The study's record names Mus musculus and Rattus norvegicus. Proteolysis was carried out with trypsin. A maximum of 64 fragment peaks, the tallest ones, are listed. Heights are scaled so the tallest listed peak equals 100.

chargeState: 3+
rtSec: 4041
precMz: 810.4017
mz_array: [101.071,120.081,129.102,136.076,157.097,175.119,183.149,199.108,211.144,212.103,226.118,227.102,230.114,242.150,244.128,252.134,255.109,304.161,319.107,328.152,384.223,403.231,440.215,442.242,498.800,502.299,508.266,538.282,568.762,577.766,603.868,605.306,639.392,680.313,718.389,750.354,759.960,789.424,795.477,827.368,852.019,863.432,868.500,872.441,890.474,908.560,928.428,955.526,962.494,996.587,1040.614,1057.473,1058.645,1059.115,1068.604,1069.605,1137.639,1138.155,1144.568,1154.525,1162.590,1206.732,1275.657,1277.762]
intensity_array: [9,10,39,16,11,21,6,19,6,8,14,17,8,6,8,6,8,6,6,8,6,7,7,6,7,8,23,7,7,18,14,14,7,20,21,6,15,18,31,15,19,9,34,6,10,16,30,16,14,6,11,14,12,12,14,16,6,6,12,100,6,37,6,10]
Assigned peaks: imm(Q) (101.071) | b2-H2O^2 (120.081) | imm(Y) (136.076) | y1 (175.119) | internal LP-CO (183.149) | internal PE-CO (199.108) | internal LP (211.144) | internal TQ-H2O (212.103) | internal PE (227.102) | internal TQ (230.114) | internal PET (328.152) | b4 (442.242) | y3 (508.266) | b10^2 (538.282) | y9-H2O^2 (568.762) | y9^2 (577.766) | b5 (605.306) | y5 (680.313) | b6 (718.389) | b7 (789.424) | b8 (890.474) | y7 (928.428) | y8 (1057.473) | b11-H2O (1144.568) | y9 (1154.525) | b11 (1162.590) | b12 (1275.657)
Proposed sequence: KQNAYIATQGSLPETFGDFWR [almost certain]
Chemical formula: C111H161N29O33
Matched intensity: 48%
Order not shown by the fragments: K1-A4, Q9-G10, T15-F16, G17-D18, F19-W20
Likely also present: GVSAGDQLIAGALAPIKPGNALQLR (3+, m/z 810.80): b2 (157.097) | b3 (244.128) | y8 (868.500) | y11 (1206.732) | y12 (1277.762)